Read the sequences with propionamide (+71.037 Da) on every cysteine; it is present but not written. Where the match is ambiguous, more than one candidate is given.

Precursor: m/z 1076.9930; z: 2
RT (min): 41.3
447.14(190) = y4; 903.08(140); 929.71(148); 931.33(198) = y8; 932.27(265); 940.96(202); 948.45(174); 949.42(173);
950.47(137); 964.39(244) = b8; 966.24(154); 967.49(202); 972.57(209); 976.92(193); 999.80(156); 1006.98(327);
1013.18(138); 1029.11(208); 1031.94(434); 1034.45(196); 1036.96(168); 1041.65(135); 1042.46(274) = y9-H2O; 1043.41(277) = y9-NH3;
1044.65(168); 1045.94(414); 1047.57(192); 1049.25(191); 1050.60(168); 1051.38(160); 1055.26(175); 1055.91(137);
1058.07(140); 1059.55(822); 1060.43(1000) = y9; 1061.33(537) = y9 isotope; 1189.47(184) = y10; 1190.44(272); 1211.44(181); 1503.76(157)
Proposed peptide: FEM[Oxidation]LNAELEENQELANSR (confidence 60%)

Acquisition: The analysed material came from Mus musculus. The digest was prepared with trypsin. What were the spectra measured on? LTQ Orbitrap Velos. MS2 resolution: low (0.5 m/z tolerance).